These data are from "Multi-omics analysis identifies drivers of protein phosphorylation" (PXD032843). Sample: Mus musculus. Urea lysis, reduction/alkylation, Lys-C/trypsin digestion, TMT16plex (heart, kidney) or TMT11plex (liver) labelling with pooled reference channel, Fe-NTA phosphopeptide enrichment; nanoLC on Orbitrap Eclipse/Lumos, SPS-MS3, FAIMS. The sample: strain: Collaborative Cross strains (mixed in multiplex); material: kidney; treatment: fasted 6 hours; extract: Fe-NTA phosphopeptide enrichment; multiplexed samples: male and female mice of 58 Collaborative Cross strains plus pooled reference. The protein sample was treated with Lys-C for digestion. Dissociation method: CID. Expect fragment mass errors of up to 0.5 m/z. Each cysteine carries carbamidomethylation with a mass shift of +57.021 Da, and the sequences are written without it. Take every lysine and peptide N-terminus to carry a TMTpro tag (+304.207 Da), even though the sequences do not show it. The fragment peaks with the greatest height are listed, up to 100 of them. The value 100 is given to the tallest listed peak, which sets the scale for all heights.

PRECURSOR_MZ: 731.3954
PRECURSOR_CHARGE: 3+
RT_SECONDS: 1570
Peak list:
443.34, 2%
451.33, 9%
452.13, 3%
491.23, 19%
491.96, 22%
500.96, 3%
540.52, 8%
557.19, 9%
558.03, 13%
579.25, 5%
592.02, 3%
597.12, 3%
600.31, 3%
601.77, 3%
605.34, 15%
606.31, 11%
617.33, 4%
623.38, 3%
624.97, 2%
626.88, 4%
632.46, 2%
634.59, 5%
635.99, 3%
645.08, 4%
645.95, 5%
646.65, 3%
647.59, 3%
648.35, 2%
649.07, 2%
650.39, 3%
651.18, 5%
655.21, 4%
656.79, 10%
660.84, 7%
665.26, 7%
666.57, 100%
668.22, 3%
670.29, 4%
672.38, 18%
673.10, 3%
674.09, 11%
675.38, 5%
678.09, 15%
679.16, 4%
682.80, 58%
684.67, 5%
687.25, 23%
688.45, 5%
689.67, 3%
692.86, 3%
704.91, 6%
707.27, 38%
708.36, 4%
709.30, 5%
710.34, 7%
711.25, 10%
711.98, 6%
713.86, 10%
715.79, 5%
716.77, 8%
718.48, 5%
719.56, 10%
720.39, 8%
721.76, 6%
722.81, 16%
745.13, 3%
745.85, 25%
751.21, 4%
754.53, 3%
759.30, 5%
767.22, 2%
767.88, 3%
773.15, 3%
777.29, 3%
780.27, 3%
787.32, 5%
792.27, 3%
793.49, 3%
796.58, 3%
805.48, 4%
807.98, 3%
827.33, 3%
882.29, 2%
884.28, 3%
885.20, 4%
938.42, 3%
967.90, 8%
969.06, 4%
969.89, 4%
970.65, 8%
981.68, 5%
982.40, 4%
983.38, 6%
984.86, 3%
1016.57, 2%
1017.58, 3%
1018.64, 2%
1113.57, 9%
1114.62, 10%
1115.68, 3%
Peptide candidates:
- RQESPPNPPIS[Phospho]PGK, secure
Mods: phosphorylation on S11
Mass error: -0.2 ppm
Explained intensity: 11%
Backbone bonds with an ion: 6 of 13
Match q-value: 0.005
Species: Mus musculus
Measured neutral mass: 2191.164 Da
What each peak is:
| m/z | ion |
|---|---|
| 451.33 | y1+ |
| 557.19 | b7++ |
| 605.34 | y3+ |
| 711.25 | b10++ |
| 718.48 | b3+ |
| 745.85 | b11-H3PO4++ |
| 805.48 | b4+ |
| 1113.57 | b7+ |